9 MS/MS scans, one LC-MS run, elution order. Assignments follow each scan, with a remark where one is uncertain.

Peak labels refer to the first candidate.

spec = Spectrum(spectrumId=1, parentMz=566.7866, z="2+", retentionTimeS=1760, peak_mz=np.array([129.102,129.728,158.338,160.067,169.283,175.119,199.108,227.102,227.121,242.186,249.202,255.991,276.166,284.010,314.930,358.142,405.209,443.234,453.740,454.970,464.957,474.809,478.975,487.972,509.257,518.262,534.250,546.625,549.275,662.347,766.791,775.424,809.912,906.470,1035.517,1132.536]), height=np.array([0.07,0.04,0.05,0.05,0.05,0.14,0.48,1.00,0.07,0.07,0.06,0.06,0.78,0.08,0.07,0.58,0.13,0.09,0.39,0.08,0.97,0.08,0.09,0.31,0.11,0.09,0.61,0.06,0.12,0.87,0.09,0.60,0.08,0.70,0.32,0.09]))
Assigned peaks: {"y1 +R": 175.119, "y2 +T": 276.166, "y3 +E": 405.209, "y4 +E": 534.250, "y5 +K": 662.347, "y6 +L": 775.424, "y7 +M": 906.470, "y7^2": 453.740, "y8 +E": 1035.517, "y8^2": 518.262, "b2 +PE": 227.102, "b3 +M": 358.142, "y8-H2O^2": 509.257, "a2": 199.108, "internal LK": 242.186}
Matches:
  PEMLKEETR, probability 0.99
Molecular formula: C47H81N13O17S; Observed mass: 1131.559 Da

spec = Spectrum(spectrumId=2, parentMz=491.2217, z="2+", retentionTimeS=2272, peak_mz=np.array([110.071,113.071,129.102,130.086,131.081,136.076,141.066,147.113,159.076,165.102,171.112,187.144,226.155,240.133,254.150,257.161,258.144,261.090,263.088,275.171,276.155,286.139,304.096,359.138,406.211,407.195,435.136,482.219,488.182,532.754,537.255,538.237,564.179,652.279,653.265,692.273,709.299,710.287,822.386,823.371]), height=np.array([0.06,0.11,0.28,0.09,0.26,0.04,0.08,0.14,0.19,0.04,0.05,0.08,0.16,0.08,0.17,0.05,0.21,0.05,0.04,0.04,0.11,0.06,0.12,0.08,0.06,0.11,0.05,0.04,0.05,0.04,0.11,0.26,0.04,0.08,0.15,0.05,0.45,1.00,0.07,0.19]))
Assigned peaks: {"y1 +K": 147.113, "y2 +Q(deam)": 276.155, "y3 +M": 407.195, "y4 +M": 538.237, "y5 +D": 653.265, "y6 +G": 710.287, "y7 +I": 823.371, "b2 +GT": 159.076, "y1-H2O": 129.102, "y1-NH3": 130.086, "y2-H2O": 258.144, "y6-H2O": 692.273, "b2-H2O": 141.066, "b3-H2O": 254.150, "a2": 131.081, "prec-H2O^2": 482.219, "internal IG": 171.112, "internal MQ(deam)": 261.090, "internal MM": 263.088, "internal IGD": 286.139, "internal GDM": 304.096, "internal GDMM": 435.136}
Matches:
  GTIGDMMQ(deam)K, probability 0.99
Molecular formula: C39H68N10O15S2; Observed mass: 980.429 Da

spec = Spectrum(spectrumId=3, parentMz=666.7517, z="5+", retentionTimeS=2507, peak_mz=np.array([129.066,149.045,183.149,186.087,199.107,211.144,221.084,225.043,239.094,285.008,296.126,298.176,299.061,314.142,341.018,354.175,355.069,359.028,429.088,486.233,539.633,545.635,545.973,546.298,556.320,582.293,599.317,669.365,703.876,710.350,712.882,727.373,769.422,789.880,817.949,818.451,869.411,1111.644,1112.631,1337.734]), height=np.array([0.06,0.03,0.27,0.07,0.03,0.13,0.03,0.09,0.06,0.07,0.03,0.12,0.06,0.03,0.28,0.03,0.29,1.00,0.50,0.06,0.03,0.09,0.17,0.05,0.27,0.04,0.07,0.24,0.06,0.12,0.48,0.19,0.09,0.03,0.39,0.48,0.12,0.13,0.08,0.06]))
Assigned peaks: {"y9": 1111.644, "y9^2": 556.320, "y11 +PE": 1337.734, "y11^2": 669.365, "y12^2 +S": 712.882, "y13^2 +I": 769.422, "y14^2 +P": 817.949, "y14^3": 545.635, "b4": 486.233, "b5 +L": 599.317, "b6 +Q": 727.373, "y12-H2O^2": 703.876, "b3-H2O": 354.175, "b5-NH3": 582.293, "b6-NH3": 710.350, "b15-NH3^2": 789.880, "internal PIS": 298.176, "y14^3 iso1": 545.973, "y14^2 iso1": 818.451}
Matches:
  NKENLQPQSSGVQGQVPISPEPLQRPEMLK with an M+1 precursor, probability 0.90
Molecular formula: C143H238N42O47S; Observed mass: 3328.722 Da (M+1 peak)

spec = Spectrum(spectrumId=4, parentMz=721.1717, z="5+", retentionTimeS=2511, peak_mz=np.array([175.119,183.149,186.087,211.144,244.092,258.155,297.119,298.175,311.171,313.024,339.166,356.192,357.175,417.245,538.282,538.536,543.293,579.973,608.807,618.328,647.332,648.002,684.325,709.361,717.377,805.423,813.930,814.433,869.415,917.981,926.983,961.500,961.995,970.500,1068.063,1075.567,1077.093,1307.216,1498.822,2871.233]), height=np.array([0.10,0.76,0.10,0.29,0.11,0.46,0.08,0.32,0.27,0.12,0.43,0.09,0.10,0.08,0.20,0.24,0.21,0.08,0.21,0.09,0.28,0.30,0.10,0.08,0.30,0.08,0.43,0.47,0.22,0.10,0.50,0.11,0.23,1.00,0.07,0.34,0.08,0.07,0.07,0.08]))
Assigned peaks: {"y1 +R": 175.119, "y13^2": 813.930, "y15^2 +PE": 926.983, "y15^3": 618.328, "y16^2 +S": 970.500, "y16^3": 647.332, "y18^2 +PI": 1075.567, "y18^3": 717.377, "b2 +EN": 244.092, "b3 +L": 357.175, "y2-H2O": 258.155, "y13-NH3^2": 805.423, "y15-H2O^2": 917.981, "y16-H2O^2": 961.500, "y16-NH3^2": 961.995, "b3-H2O": 339.166, "internal PI-CO": 183.149, "internal QG": 186.087, "internal PI": 211.144, "internal PIS": 298.175, "internal NLQ": 356.192, "y13^2 iso1": 814.433}
Matches:
  ENLQPQSSGVQGQVPISPEPLQRPEMLKEETR, probability 0.60
Observed mass: 3600.822 Da

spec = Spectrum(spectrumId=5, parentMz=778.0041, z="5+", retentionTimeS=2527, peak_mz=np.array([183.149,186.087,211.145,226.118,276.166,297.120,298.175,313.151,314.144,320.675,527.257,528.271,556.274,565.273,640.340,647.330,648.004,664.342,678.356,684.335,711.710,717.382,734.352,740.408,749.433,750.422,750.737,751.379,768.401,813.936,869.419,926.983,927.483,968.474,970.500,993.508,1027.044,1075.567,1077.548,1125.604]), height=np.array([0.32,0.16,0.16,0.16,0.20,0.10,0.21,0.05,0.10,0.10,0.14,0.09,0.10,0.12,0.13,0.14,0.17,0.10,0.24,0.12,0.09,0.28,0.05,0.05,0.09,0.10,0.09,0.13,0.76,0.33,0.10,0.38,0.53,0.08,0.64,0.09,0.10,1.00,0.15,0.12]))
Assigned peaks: {"y2 +TR": 276.166, "y13^2": 813.936, "y15^2 +PE": 926.983, "y16^2 +S": 970.500, "y16^3": 647.330, "y17^2 +I": 1027.044, "y18^2 +P": 1075.567, "y18^3": 717.382, "b6-H2O": 751.379, "internal PIS": 298.175, "internal PQS": 313.151, "internal QGQ": 314.144, "internal PQSSGV": 556.274, "y15^2 iso1": 927.483}
Matches:
  (ac)-NKENLQPQSSGVQGQVPISPEPLQRPEMLKEETR, probability 0.60
Observed mass: 3884.984 Da

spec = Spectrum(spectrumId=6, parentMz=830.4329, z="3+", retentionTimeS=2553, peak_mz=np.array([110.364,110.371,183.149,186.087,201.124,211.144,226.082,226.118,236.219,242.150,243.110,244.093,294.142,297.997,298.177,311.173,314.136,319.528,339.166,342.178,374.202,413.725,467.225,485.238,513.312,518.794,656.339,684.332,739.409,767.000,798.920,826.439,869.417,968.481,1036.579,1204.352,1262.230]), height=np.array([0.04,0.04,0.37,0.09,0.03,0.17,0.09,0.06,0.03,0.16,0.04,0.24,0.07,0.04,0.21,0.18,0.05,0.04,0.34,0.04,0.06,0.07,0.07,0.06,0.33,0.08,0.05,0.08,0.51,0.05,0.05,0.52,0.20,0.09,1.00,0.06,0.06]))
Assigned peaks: {"y4": 513.312, "y6 +PE": 739.409, "y7 +S": 826.439, "y7^2": 413.725, "y9 +PI": 1036.579, "y9^2": 518.794, "b2 +EN": 244.093, "b4 +LQ": 485.238, "b2-H2O": 226.082, "b3-H2O": 339.166, "b4-H2O": 467.225, "internal PI-CO": 183.149, "internal QG": 186.087, "internal IS": 201.124, "internal PI": 211.144, "internal QP": 226.118, "internal LQ": 242.150, "internal PIS": 298.177, "internal SPE": 314.136, "internal GVQG": 342.178}
Matches:
  ENLQPQSSGVQGQVPISPEPLQR with an M+1 precursor, probability 0.90
Molecular formula: C106H174N32O37; Observed mass: 2488.277 Da (M+1 peak)

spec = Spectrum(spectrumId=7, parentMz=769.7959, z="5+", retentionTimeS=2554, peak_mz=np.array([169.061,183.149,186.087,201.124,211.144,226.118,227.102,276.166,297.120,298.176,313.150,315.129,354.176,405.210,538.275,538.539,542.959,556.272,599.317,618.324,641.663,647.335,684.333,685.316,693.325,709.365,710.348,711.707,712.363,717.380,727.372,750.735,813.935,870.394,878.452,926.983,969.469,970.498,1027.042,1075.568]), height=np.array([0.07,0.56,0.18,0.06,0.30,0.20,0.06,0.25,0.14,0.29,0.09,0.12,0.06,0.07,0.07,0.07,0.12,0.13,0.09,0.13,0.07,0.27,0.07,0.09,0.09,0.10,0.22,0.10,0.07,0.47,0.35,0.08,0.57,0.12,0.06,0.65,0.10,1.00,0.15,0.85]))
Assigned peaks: {"y2 +TR": 276.166, "y3 +E": 405.210, "y13^2": 813.935, "y13^3": 542.959, "y14^2 +E": 878.452, "y15^2 +P": 926.983, "y15^3": 618.324, "y16^2 +S": 970.498, "y16^3": 647.335, "y17^2 +I": 1027.042, "y18^2 +P": 1075.568, "y18^3": 717.380, "b5": 599.317, "b6 +Q": 727.372, "b2-NH3": 226.118, "b3-H2O": 354.176, "b6-H2O": 709.365, "b6-NH3": 710.348, "internal PI-CO": 183.149, "internal GQ": 186.087, "internal IS": 201.124, "internal PI": 211.144, "internal PE": 227.102, "internal PIS": 298.176, "internal PQS": 313.150, "internal Q(deam)GQ": 315.129, "internal PQSSGV": 556.272}
Matches:
  NKENLQPQSSGVQ(deam)GQVPISPEPLQRPEMLKEETR, probability 0.30
  NKENLQPQSSGVQGQ(deam)VPISPEPLQRPEMLKEETR, probability 0.30
  NKENLQPQ(deam)SSGVQGQVPISPEPLQRPEMLKEETR, probability 0.25
  NKENLQPQSSGVQGQVPISPEPLQRPEMLKEETR with an M+1 precursor, probability 0.05
Observed mass: 3843.943 Da

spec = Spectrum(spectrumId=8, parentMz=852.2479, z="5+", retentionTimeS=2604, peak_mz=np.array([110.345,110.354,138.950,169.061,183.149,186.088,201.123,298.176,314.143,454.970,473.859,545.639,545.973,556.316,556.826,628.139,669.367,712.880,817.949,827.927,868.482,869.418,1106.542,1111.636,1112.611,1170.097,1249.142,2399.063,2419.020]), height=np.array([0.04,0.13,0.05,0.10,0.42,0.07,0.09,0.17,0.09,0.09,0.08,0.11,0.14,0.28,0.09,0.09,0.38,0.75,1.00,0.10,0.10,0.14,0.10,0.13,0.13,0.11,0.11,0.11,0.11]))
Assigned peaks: {"y9": 1111.636, "y9^2": 556.316, "y11^2 +PE": 669.367, "y12^2 +S": 712.880, "y14^2 +PI": 817.949, "y14^3": 545.639, "b2 +LS": 201.123, "b15^2": 827.927, "internal GQ": 186.088, "internal PIS": 298.176, "internal QGQ": 314.143, "y14^3 iso1": 545.973}
Matches:
  LSGQLSDARNKENLQPQSSGVQGQVPISPEPLQRPEMLK with an M+1 precursor, probability 0.60
Observed mass: 4256.203 Da (M+1 peak)

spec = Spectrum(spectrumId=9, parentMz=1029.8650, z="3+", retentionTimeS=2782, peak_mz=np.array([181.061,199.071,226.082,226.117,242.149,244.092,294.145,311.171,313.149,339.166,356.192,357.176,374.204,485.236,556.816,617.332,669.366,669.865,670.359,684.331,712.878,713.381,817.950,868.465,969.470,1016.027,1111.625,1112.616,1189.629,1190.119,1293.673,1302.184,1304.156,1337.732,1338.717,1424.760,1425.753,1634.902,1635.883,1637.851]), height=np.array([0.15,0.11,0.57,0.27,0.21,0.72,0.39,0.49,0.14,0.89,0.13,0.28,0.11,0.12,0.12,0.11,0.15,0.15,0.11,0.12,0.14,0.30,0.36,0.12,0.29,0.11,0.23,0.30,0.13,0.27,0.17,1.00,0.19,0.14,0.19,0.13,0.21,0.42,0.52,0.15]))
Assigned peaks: {"y5": 617.332, "y9": 1111.625, "y11 +PE": 1337.732, "y11^2": 669.366, "y12 +S": 1424.760, "y12^2": 712.878, "y14 +PI": 1634.902, "y14^2": 817.950, "y22^2": 1189.629, "y24^2 +PQ": 1302.184, "b2 +EN": 244.092, "b3 +L": 357.176, "b4 +Q": 485.236, "y3-NH3": 374.204, "y18-NH3^2": 1016.027, "y24-NH3^2": 1293.673, "b2-H2O": 226.082, "b3-H2O": 339.166, "internal QP": 226.117, "internal LQ": 242.149, "internal PQS": 313.149, "internal NLQ": 356.192, "y11^2 iso1": 669.865, "y12 iso1": 1425.753}
Matches:
  ENLQPQSSGVQ(deam)GQVPISPEPLQRPEMLK, probability 0.40
  ENLQPQSSGVQGQ(deam)VPISPEPLQRPEMLK, probability 0.40
  ENLQPQSSGVQGQVPISPEPLQ(deam)RPEMLK, probability 0.05
Observed mass: 3086.573 Da

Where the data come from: Sample organism: Homo sapiens. Enzymatic digestion was performed using trypsin. Fragmentation | HCD.